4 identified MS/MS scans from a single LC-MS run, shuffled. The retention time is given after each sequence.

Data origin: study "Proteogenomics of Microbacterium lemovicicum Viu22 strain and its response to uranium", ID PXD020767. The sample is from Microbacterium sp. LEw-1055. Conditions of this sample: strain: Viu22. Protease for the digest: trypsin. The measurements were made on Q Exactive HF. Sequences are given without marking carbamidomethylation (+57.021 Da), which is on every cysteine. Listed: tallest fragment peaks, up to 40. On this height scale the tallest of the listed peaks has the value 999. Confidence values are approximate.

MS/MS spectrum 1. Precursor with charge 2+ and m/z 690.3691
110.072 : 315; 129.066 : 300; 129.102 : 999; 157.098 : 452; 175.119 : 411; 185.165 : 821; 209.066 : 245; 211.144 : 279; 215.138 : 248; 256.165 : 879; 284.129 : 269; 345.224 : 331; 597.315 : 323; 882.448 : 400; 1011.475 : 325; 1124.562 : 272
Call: GVVIEGVEHDLGR
Posterior probability: 0.99
Assigned peaks: 110.072 (immonium H); 129.102 (a2); 157.098 (b2); 175.119 (y1); 256.165 (b3); 345.224 (y3); 597.315 (y5); 882.448 (y8); 1011.475 (y9); 1124.562 (y10)
Eluted at 59.6 min

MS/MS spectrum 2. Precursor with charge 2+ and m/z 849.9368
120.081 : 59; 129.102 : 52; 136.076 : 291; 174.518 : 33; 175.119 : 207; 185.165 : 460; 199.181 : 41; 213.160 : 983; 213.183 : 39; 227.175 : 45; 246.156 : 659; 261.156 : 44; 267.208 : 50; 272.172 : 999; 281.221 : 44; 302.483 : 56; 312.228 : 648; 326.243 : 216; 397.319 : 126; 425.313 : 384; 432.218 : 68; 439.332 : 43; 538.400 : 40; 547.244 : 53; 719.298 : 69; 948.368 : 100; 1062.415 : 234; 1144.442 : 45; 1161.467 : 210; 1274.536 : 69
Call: VIVLIVNGGDGDDADAR
Posterior probability: 0.99
Assigned peaks: 175.119 (y1); 185.165 (a2); 199.181 (internal LI-CO); 213.160 (b2); 227.175 (internal LI); 246.156 (y2); 312.228 (b3); 326.243 (internal IVL); 397.319 (a4); 425.313 (b4); 432.218 (y4); 439.332 (internal IVLI); 538.400 (b5); 547.244 (y5); 719.298 (y7); 948.368 (y10); 1062.415 (y11); 1144.442 (y12-NH3); 1161.467 (y12)
Eluted at 73.2 min

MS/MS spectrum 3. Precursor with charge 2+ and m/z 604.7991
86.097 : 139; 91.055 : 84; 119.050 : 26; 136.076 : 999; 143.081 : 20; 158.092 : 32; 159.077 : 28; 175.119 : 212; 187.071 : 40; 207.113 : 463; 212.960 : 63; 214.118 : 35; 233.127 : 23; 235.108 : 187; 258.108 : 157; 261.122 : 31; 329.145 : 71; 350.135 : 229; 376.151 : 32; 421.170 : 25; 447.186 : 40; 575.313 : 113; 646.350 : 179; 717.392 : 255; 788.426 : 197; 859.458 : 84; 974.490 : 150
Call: YADAAAAGTIER
Posterior probability: 0.99
Assigned peaks: 86.097 (immonium L/I); 136.076 (immonium Y); 143.081 (internal AA); 158.092 (y1-NH3); 159.077 (internal GT); 175.119 (y1); 187.071 (internal AD); 207.113 (a2); 214.118 (internal AAA); 235.108 (b2); 258.108 (internal ADA); 329.145 (internal ADAA); 350.135 (b3); 421.170 (b4); 575.313 (y5); 646.350 (y6); 717.392 (y7); 788.426 (y8); 859.458 (y9); 974.490 (y10)
Eluted at 34.4 min

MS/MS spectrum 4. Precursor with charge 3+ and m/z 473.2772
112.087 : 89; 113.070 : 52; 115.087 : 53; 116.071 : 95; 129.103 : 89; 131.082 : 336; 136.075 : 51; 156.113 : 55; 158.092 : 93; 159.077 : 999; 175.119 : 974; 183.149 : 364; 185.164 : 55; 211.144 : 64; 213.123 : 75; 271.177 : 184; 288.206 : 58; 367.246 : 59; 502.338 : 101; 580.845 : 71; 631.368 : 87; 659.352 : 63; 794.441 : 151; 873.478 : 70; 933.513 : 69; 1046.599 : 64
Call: TGVPIRYETILR
Posterior probability: 0.99
Assigned peaks: 112.087 (immonium R-NH3); 131.082 (a2); 136.075 (immonium Y); 158.092 (y1-NH3); 159.077 (b2); 175.119 (y1); 183.149 (internal PI-CO); 211.144 (internal PI); 271.177 (y2-NH3); 288.206 (y2); 367.246 (internal PIR); 502.338 (y4); 580.845 (y9++); 631.368 (y5); 659.352 (internal PIRYE); 794.441 (y6); 933.513 (y7-NH3); 1046.599 (y8-NH3)
Eluted at 63.1 min